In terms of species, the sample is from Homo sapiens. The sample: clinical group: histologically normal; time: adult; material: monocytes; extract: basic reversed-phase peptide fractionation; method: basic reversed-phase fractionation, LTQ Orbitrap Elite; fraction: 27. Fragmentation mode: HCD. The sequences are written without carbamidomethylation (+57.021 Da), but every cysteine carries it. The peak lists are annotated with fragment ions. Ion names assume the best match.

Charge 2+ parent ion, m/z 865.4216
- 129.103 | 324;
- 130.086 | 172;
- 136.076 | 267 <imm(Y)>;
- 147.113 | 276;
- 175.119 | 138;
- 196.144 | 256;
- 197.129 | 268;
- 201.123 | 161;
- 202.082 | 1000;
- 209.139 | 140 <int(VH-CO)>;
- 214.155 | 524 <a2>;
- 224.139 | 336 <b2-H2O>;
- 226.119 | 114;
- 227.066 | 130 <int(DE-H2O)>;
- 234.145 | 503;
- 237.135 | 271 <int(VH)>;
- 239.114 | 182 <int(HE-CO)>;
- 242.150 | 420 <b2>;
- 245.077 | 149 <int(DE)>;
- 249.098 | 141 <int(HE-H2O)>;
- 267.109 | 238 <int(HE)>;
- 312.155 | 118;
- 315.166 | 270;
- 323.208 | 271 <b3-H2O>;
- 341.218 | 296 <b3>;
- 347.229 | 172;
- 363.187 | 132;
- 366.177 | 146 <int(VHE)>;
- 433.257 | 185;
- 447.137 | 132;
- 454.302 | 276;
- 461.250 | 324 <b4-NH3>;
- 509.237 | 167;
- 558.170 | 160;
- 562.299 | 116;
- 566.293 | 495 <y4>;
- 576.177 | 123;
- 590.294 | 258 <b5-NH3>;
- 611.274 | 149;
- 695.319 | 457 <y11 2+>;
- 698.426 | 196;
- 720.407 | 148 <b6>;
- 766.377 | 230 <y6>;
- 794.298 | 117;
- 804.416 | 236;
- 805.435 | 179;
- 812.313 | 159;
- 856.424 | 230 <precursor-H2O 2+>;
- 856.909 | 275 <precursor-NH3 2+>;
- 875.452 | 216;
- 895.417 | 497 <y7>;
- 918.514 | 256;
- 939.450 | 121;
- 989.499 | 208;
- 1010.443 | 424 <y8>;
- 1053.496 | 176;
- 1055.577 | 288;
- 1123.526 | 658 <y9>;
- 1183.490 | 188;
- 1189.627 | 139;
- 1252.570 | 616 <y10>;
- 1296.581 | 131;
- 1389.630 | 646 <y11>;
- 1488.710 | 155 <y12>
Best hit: QLVHELDEAEYRDI - 0.99
Chemical formula: C75H116N20O27; Calculated monoisotopic mass: 1728.8319 Da; Matched intensity: 53%; Protein: Proteasome activator complex subunit 1 (PSME1, Q06323); Position in protein: 199-212; Species: Homo sapiens